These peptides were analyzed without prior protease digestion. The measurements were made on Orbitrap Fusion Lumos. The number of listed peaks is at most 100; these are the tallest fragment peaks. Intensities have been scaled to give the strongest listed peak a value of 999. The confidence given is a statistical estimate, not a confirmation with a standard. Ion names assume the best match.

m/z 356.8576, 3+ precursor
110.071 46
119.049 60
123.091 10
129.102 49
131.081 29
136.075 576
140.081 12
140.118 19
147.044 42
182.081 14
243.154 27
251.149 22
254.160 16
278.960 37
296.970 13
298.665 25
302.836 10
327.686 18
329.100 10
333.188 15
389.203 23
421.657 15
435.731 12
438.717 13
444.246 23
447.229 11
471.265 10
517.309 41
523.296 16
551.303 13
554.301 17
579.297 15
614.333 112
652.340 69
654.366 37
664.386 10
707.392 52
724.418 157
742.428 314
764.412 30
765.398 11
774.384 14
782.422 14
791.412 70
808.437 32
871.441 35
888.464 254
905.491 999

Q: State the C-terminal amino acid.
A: Tyrosine (Y).

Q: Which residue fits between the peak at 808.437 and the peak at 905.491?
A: The gap amounts to 97.054; the matching residue is proline (P) at residue mass 97.053.

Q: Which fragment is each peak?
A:
ion	m/z
y1 +Y	182.081
y4 +GRK	523.296
y5 +E	652.340
y6 +R	808.437
y7 +P	905.491
b7²⁺	444.246
y6-NH3	791.412
y7-NH3	888.464
b7-NH3²⁺	435.731
int PR	254.160
int EGRK	471.265
int PREGRK	724.418
imm Y	136.075

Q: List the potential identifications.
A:
1) YPREGRKY - 0.99

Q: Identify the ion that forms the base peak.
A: m/z 905.491, ion y7, the last 7 residues (PREGRKY), charge 1+.

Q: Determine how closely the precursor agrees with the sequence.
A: Referenced to the computed m/z of 356.8577, the error is -0.2 ppm.

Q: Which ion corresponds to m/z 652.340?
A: m/z 652.340 is labelled y5, which refers to the last 5 residues (EGRKY), charge 1+.